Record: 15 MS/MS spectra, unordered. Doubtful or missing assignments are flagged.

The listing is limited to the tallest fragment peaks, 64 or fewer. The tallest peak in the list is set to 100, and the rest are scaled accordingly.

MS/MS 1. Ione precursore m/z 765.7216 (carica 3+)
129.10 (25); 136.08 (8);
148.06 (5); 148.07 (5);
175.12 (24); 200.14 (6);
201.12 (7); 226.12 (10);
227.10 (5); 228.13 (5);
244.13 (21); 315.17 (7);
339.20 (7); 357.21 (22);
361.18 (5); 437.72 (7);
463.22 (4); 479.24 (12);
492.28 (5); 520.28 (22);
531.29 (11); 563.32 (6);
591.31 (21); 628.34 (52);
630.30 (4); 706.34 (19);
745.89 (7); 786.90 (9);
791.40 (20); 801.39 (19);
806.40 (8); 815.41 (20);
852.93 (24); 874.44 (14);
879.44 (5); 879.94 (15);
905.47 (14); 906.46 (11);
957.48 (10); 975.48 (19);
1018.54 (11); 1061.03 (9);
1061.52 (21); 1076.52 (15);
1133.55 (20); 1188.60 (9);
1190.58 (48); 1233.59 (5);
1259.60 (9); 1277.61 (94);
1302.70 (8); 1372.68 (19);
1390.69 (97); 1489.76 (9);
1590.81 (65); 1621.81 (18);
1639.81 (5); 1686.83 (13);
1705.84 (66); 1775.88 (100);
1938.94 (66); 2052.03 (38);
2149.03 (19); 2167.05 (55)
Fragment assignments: 1938.94 [y19], 2167.05 [y21], 628.34 [y6], 2052.03 [y20], 175.12 [y1], 357.21 [b3], 244.13 [b2], 791.40 [y7], 2149.03 [y21-18], 531.29 [y5], 226.12 [b2-18], 1061.03 [b21^2+], 136.08 [imm(Y)], 339.20 [b3-18], 315.17 [internal LSGG], 361.18 [y3], 227.10 [b2-17]
Possible sequences:
* KDLFANT(-18.01)VLSGGSTMYPGIADR | 0.15
* KDLFANTVLSGGST(-18.01)MYPGIADR | 0.10
* KDLFANTVLS(-18.01)GGSTMYPGIADR | 0.05
* KDLFANTVLSGGS(-18.01)TMYPGIADR | 0.05
Neutral mass: 2294.143 Da

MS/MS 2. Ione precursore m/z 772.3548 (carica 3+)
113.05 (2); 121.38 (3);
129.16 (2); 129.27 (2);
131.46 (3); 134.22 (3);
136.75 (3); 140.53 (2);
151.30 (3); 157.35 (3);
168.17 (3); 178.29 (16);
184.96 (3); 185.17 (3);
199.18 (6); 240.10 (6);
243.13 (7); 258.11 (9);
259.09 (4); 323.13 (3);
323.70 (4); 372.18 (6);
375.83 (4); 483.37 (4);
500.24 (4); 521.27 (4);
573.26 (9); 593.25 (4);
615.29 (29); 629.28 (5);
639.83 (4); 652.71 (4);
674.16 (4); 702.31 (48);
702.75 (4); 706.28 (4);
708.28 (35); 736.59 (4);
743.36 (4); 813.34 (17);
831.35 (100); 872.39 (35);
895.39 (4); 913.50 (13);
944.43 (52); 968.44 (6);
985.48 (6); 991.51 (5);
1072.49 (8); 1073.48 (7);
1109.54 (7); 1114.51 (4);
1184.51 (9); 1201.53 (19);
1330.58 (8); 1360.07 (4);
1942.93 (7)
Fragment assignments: 831.35 [y7], 944.43 [y8], 702.31 [y6], 872.39 [b7], 615.29 [b5], 1201.53 [y10], 813.34 [y7-18], 258.11 [internal QE], 573.26 [y5], 1184.51 [y10-17], 1330.58 [y11], 1072.49 [y9], 243.13 [internal EL], 968.44 [b8-17], 985.48 [b8], 240.10 [internal QE-18], 372.18 [internal ELE], 500.24 [internal QELE], 259.09 [internal EE], 1114.51 [b9], 743.36 [b6]
Possible sequences:
* MQQNIQELEEQLEEEES(-18.01)AR | 0.30
* MQQNIQELEEQLEEE(-18.01)ESAR | 0.25
* MQQNIQELEEQLEEEE(-18.01)SAR | 0.25
From protein: Myosin-9 (Myh9, Q8VDD5); Neutral mass: 2314.043 Da

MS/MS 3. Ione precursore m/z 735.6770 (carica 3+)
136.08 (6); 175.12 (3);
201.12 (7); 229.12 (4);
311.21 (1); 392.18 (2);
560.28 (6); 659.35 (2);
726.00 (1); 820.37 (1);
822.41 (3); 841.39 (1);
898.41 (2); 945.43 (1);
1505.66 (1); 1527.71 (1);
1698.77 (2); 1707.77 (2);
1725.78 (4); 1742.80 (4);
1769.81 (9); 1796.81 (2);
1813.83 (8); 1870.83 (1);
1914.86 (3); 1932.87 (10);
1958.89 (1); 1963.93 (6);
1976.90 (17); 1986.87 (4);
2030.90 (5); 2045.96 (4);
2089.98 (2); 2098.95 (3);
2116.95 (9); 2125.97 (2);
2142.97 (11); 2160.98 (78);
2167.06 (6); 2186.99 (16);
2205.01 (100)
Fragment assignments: 2205.01 [prec], 1976.90 [y19], 1813.83 [y18], 201.12 [a2], 136.08 [imm(Y)], 2030.90 [b20], 1742.80 [y17], 1725.78 [y17-17], 229.12 [b2], 175.12 [y1], 392.18 [b3], 2089.98 [y20], 1796.81 [y18-17], 898.41 [y18-18^2+], 1527.71 [y15], 1958.89 [y19-18]
Possible sequences:
* DLYANTVSSGGTTM(+15.99)YPGIADR | 0.35
Neutral mass: 2204.009 Da

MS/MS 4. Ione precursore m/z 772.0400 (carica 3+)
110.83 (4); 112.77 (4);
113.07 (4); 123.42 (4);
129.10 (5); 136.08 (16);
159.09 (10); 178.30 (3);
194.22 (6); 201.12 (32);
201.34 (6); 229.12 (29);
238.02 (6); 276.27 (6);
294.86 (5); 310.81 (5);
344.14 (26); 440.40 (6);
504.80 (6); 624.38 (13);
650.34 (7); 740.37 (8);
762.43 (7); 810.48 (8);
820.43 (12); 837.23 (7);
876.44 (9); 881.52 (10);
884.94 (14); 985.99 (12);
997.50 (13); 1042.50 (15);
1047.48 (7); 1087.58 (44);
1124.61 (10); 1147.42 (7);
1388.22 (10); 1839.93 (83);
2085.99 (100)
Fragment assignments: 2085.99 [y18], 1839.93 [y16], 201.12 [a2], 229.12 [b2], 344.14 [b3], 884.94 [y15^2+], 624.38 [y5], 985.99 [y17^2+], 820.43 [y14^2+], 881.52 [y8], 1124.61 [y10], 876.44 [y15-17^2+], 810.48 [y7], 129.10 [y1-18]
Possible sequences:
* VEDMAELT(+27.99)C(+57.02)LNEASVLHNLK | 0.40
Neutral mass: 2313.098 Da

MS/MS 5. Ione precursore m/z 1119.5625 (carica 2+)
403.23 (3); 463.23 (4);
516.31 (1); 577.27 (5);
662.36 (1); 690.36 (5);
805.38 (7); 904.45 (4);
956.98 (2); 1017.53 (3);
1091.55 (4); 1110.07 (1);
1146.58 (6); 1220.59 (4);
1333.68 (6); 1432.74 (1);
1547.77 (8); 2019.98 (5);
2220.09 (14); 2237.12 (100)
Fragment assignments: 577.27 [b5], 690.36 [b6], 904.45 [y8-18], 463.23 [b4], 956.98 [y17^2+], 662.36 [a6]
Possible sequences:
* (+26.02)-LGEHNINVLEGNEQFVNSAK | 0.40
Neutral mass: 2237.110 Da

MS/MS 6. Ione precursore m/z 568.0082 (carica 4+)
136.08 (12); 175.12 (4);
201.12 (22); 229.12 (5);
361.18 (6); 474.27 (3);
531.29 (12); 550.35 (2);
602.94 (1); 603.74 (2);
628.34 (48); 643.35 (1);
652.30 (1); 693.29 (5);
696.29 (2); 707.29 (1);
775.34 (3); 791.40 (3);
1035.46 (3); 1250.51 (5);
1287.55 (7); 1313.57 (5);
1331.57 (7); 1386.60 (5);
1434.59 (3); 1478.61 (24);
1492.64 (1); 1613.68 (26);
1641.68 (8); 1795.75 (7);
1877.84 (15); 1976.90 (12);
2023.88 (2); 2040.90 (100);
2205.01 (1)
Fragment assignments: nothing assigned
Possible sequences: unidentified
Neutral mass: 2268.004 Da

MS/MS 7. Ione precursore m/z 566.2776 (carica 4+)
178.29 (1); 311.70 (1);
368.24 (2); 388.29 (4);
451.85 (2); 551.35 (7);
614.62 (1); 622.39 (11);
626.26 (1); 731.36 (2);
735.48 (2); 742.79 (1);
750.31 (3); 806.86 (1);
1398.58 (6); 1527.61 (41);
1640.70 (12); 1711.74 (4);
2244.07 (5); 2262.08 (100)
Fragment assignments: 2262.08 [prec], 1527.61 [b13], 1640.70 [b14], 622.39 [y5], 551.35 [y4], 1398.58 [b12], 388.29 [y3], 1711.74 [b15], 735.48 [y6], 731.36 [y12^2+], 368.24 [y6^2+], 311.70 [y5^2+]
Possible sequences:
* ADLEMQIESLTEELAYLKK, carrying a calcium ion in place of two protons (+37.947 Da) at an undetermined site | 0.40
Neutral mass: 2261.081 Da

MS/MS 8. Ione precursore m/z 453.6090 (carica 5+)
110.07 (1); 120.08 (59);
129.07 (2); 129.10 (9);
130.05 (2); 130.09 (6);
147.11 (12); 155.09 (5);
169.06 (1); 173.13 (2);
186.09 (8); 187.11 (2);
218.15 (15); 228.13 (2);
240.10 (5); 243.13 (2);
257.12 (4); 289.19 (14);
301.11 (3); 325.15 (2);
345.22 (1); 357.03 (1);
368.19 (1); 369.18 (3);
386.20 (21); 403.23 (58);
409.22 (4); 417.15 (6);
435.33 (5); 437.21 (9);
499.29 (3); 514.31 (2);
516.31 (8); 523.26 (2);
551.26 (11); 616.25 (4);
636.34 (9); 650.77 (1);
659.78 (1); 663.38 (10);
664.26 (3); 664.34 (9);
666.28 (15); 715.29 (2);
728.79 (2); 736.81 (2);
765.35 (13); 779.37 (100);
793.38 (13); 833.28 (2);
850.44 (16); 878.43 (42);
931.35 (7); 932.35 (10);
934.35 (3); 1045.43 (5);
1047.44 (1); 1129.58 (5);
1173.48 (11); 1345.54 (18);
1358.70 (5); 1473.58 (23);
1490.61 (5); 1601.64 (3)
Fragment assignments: 120.08 [imm(F)], 403.23 [y4], 1473.58 [b13], 386.20 [y4-17], 218.15 [y2], 289.19 [y3], 147.11 [y1], 1173.48 [b10], 551.26 [b5], 663.38 [y6], 664.34 [b6], 437.21 [b4], 636.34 [a6], 129.10 [y1-18], 516.31 [y5], 186.09 [internal NA], 931.35 [b8], 130.09 [y1-17], 409.22 [a4], 257.12 [internal NAA], 499.29 [y5-17], 1601.64 [b14], 301.11 [internal EGN], 664.26 [b12-17^2+], 243.13 [internal LE], 228.13 [internal NI], 523.26 [a5], 110.07 [imm(H)]
Possible sequences:
* LGEHNIDVLEGNEQFINAAK, carrying an iron(III) ion in place of three protons (+52.911 Da) at an undetermined site | 0.90
From protein: Trypsin (P00761); Neutral mass: 2263.009 Da

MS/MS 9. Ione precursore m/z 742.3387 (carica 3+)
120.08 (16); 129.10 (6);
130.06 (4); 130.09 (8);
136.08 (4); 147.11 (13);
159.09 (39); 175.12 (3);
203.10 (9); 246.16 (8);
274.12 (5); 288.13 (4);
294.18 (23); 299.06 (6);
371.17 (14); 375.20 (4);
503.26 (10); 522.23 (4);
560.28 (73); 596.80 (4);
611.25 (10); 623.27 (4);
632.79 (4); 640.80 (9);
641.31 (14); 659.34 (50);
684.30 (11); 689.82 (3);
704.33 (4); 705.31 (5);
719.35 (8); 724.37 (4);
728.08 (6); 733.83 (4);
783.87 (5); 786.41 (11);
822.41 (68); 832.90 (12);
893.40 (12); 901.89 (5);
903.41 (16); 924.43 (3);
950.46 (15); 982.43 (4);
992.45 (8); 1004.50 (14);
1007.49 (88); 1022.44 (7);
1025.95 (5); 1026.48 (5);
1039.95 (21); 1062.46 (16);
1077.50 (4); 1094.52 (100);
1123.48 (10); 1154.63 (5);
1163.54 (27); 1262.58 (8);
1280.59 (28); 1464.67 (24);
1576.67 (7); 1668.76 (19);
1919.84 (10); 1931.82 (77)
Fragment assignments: nothing assigned
Possible sequences: unassigned
Neutral mass: 2223.994 Da

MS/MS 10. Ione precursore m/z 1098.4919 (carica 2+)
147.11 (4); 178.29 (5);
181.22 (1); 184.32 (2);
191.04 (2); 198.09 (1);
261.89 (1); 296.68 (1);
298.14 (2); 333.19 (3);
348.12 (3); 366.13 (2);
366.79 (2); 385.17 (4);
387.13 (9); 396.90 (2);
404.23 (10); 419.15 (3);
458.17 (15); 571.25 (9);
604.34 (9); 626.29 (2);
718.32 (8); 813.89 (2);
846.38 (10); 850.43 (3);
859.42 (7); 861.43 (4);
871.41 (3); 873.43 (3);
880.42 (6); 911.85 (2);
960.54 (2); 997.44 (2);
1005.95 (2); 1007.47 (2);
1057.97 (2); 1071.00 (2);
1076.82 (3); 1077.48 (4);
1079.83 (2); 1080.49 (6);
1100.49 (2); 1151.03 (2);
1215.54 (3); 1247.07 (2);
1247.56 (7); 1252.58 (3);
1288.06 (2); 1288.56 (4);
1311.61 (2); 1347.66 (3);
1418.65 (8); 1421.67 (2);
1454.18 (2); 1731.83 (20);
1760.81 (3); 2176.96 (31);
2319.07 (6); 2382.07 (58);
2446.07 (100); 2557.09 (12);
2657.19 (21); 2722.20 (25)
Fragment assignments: 458.17 [b4], 846.38 [b7], 571.25 [b5], 387.13 [b3], 718.32 [b6]
Possible sequences:
* C(+57.02)PEALFQPSFLGM(+15.99)ESC(+57.02)GIH | 0.50
Neutral mass: 2194.969 Da

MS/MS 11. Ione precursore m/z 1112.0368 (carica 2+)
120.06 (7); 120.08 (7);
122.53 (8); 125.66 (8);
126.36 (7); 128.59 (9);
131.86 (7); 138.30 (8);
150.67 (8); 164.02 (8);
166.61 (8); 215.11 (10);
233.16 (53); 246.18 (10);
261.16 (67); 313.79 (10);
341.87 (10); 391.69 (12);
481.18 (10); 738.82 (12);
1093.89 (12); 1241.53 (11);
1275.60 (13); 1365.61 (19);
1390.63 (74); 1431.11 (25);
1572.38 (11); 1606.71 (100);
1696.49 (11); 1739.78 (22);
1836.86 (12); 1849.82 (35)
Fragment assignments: 1606.71 [y14], 1390.63 [y12], 261.16 [b2], 233.16 [a2], 1849.82 [y17], 1275.60 [y11], 246.18 [y2], 120.08 [imm(F)]
Possible sequences:
* FIIGSVSEDNSEDEIS(+27.99)NLVK | 0.20
* FIIGSVSEDNS(+27.99)EDEISNLVK | 0.15
Neutral mass: 2222.059 Da

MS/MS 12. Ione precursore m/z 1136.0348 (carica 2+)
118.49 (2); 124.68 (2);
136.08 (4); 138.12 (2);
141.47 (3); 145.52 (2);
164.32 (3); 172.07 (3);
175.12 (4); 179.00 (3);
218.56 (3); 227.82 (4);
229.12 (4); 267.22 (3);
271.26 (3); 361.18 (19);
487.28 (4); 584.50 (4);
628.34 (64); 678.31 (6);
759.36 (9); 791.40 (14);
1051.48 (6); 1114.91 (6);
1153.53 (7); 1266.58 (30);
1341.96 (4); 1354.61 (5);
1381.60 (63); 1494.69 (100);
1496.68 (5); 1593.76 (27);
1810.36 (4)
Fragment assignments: 1494.69 [y14], 1381.60 [y13], 1593.76 [y15], 361.18 [y3], 759.36 [b7-18], 678.31 [b6], 136.08 [imm(Y)], 229.12 [b2], 175.12 [y1]
Possible sequences:
* DLYANTVLSGGT(-18.01)TM(+15.99)YPDIADR | 0.10
* DLYANTVLSGGTT(-18.01)M(+15.99)YPDIADR | 0.10
* DLYANTVLSGGTTM(+15.99)YPD(-18.01)IADR | 0.10
* DLYANTVLS(-18.01)GGTTM(+15.99)YPDIADR | 0.05
Neutral mass: 2270.055 Da

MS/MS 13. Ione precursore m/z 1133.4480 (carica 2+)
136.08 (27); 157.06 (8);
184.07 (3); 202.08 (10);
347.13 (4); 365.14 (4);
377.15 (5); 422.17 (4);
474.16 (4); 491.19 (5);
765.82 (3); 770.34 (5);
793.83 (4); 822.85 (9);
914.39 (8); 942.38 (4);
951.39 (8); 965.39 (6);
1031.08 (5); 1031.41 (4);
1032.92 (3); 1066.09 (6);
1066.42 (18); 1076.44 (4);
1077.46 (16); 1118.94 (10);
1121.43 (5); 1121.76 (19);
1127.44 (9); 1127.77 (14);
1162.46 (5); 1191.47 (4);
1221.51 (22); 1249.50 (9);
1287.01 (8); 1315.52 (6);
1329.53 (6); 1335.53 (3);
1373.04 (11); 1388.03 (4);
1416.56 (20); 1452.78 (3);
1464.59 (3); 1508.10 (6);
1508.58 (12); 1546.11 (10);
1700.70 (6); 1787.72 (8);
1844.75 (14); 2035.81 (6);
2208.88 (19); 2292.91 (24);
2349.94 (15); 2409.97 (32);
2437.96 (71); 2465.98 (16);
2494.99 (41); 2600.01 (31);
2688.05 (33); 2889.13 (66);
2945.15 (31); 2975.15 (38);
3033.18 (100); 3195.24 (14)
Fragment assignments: 136.08 [imm(Y)], 1221.51 [y13], 2208.88 [y26], 1077.46 [y11], 1844.75 [y22], 1787.72 [y21], 914.39 [y10], 1700.70 [y20], 770.34 [y8], 1076.44 [y25^2+], 422.17 [b5], 793.83 [y18^2+]
Possible sequences:
* GGGSYGSGGGGGGHGSYGSGSSSGGYR | 0.60
* GGSGYGSGGGGGGHGSYGSGSSSGGYR | 0.30
Neutral mass: 2264.881 Da

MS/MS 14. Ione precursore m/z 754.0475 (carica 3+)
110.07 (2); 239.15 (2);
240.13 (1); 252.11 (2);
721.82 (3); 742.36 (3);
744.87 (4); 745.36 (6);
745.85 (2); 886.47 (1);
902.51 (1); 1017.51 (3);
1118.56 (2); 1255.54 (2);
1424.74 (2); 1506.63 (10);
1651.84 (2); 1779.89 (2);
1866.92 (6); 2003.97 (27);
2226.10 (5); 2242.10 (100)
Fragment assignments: 2003.97 [y17], 1866.92 [y16], 239.15 [b2-18], 1779.89 [y15], 110.07 [imm(H)], 1651.84 [y14], 240.13 [b2-17], 902.51 [y7]
Possible sequences:
* QKHSQAVEELADQLEQTKR and a sodium ion in place of a proton (+21.982 Da), position not fixed by the fragments | 0.40
Neutral mass: 2259.121 Da

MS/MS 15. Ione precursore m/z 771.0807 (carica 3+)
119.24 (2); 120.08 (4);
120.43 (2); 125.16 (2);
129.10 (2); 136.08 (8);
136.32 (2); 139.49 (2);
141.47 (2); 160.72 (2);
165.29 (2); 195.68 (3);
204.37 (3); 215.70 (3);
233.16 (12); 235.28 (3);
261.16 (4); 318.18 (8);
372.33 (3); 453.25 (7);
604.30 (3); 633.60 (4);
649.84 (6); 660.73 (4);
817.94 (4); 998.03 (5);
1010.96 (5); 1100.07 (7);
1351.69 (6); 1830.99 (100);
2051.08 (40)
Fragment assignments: 1830.99 [y18], 2051.08 [y20], 233.16 [a2], 318.18 [b3], 136.08 [imm(Y)], 1351.69 [y13], 120.08 [imm(F)], 261.16 [b2], 817.94 [y16^2+], 129.10 [y1-18]
Possible sequences:
* IFGYPVGIIGNN(+0.98)GVLFSESAKK | 0.45
* IFGYPVGIIGN(+0.98)NGVLFSESAKK | 0.10
Neutral mass: 2310.220 Da

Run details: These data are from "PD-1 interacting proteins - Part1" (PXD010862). The biological source of the sample is Mus musculus. The digest was prepared with trypsin. Data were collected on Orbitrap Fusion Lumos. Fragments with a clear isotope pattern were recalculated as singly charged ions.